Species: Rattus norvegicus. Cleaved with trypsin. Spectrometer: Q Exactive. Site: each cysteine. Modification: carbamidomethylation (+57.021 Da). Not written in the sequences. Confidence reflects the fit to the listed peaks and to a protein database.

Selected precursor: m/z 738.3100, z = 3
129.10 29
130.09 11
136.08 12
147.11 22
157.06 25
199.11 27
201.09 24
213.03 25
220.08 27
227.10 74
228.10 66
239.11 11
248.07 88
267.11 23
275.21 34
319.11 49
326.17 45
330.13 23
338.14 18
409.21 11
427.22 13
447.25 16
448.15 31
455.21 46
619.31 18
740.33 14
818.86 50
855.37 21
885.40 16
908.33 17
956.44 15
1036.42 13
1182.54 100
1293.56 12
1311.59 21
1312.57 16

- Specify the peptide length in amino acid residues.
  Residue count: 20.

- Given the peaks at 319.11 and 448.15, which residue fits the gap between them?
  The step is 129.04; glutamate (E) has residue mass 129.04 and matches it.

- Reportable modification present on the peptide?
  Nope.

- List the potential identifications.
  SCAEEPEVEPEAHEGDGDKK [0.90]

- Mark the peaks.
    147.11 y1 +K
  275.21 y2 +K
  447.25 y4 +GD
  619.31 y6 +GD
  885.40 y8 +HE
  956.44 y9 +A
  1182.54 y11 +PE
  1311.59 y12 +E
  818.86 y15²⁺ +PEV
  248.07 b2 +SC
  319.11 b3 +A
  448.15 b4 +E
  129.10 y1-H2O
  130.09 y1-NH3
  1293.56 y12-H2O
  220.08 a2
  199.11 internal EP-CO
  201.09 internal AE
  227.10 internal EP
  239.11 internal HE-CO
  267.11 internal HE
  326.17 internal PEV
  330.13 internal AEE

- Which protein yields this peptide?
  Hepatoma-derived growth factor (Hdgf, Q8VHK7), residues 107 to 126.

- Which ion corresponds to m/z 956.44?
  mz=956.44; ion=y9; description=the last 9 residues (AHEGDGDKK), charge 1+

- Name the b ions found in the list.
  b2, b3 and b4.

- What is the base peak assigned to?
  Assignment for m/z 1182.54: y11, i.e. the last 11 residues (PEAHEGDGDKK), charge 1+.